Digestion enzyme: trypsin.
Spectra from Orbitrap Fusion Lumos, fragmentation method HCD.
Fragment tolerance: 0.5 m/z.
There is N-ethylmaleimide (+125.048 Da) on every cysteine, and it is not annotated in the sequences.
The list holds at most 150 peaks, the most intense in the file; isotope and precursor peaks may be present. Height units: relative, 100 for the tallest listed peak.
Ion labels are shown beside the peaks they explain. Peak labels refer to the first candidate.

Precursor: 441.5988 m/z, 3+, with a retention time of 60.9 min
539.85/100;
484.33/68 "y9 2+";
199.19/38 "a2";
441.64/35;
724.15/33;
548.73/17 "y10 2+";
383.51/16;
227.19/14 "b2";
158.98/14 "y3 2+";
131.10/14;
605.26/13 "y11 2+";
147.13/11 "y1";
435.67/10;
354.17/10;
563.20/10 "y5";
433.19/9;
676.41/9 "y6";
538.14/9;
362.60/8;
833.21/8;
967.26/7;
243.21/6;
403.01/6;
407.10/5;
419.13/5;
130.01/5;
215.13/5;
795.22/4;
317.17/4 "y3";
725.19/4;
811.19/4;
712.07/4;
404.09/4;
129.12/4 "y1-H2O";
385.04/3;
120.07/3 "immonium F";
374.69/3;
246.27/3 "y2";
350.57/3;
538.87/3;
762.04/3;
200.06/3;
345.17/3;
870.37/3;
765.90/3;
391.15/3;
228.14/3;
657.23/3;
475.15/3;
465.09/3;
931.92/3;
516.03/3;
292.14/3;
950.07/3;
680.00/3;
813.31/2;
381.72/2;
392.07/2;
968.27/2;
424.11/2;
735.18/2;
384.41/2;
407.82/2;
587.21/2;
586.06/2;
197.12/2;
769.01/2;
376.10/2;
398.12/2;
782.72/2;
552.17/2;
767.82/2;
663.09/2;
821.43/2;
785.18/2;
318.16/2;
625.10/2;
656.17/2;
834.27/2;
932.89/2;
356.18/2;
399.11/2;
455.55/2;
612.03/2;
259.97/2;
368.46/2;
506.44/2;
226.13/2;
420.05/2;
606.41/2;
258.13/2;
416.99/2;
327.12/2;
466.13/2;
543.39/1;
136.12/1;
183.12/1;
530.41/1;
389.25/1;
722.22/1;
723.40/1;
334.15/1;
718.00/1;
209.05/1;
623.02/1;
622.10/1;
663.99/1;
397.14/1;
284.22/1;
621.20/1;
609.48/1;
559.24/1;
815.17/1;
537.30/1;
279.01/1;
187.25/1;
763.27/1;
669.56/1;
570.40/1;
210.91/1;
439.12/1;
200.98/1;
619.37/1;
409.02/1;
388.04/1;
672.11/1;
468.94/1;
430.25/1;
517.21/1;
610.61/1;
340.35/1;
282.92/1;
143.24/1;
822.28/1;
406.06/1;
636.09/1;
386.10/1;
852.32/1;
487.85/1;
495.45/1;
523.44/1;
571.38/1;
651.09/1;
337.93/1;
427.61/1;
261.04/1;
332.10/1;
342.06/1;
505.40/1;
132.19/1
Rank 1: LIEPGHIFVAVK
ID confidence: high
PTMs: none | Chemical formula: C64H103N15O15 | Mass error: -0.9 ppm